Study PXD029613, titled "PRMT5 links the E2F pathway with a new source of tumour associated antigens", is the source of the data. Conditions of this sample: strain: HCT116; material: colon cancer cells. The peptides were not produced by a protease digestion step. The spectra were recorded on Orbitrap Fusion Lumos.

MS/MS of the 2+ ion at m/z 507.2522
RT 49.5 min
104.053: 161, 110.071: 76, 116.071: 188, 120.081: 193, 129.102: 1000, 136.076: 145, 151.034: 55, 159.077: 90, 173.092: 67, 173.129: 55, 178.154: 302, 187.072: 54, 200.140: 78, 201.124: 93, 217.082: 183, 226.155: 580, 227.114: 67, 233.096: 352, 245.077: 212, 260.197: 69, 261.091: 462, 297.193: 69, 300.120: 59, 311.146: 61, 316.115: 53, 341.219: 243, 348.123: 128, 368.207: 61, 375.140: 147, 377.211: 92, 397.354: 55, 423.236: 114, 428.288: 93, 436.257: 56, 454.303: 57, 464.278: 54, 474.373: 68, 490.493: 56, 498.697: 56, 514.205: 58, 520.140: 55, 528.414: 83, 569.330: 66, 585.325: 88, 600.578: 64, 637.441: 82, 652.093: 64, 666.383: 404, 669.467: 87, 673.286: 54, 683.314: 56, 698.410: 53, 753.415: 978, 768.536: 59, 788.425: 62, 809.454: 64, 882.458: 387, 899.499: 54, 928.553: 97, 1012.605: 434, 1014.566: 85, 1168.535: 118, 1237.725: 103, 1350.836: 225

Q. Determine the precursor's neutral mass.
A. Multiplying (m/z − 1.00728) by 2 gives a neutral mass of 1012.490 Da.

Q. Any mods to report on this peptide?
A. No.

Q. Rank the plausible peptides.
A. MESPDLPKP, very high, 99%

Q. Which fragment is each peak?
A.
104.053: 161 [immonium M], 110.071: 76 [none], 116.071: 188 [y1], 120.081: 193 [none], 129.102: 1000 [none], 136.076: 145 [none], 151.034: 55 [none], 159.077: 90 [none], 173.092: 67 [none], 173.129: 55 [none], 178.154: 302 [none], 187.072: 54 [none], 200.140: 78 [none], 201.124: 93 [none], 217.082: 183 [none], 226.155: 580 [y2-H2O], 227.114: 67 [none], 233.096: 352 [a2], 245.077: 212 [none], 260.197: 69 [none], 261.091: 462 [b2], 297.193: 69 [none], 300.120: 59 [internal SPD], 311.146: 61 [none], 316.115: 53 [none], 341.219: 243 [y3], 348.123: 128 [b3], 368.207: 61 [y7-H2O^2+], 375.140: 147 [none], 377.211: 92 [y7^2+], 397.354: 55 [none], 423.236: 114 [none], 428.288: 93 [none], 436.257: 56 [none], 454.303: 57 [y4], 464.278: 54 [none], 474.373: 68 [none], 490.493: 56 [none], 498.697: 56 [none], 514.205: 58 [none], 520.140: 55 [none], 528.414: 83 [none], 569.330: 66 [y5], 585.325: 88 [none], 600.578: 64 [none], 637.441: 82 [none], 652.093: 64 [none], 666.383: 404 [y6], 669.467: 87 [none], 673.286: 54 [b6], 683.314: 56 [none], 698.410: 53 [none], 753.415: 978 [y7], 768.536: 59 [none], 788.425: 62 [none], 809.454: 64 [none], 882.458: 387 [y8], 899.499: 54 [none], 928.553: 97 [none], 1012.605: 434 [none], 1014.566: 85 [none], 1168.535: 118 [none], 1237.725: 103 [none], 1350.836: 225 [none]

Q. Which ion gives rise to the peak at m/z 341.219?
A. Ion y3 is the peak at m/z 341.219: the last 3 residues (PKP), charge 1+.

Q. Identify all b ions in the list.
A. b2, b3 and b6.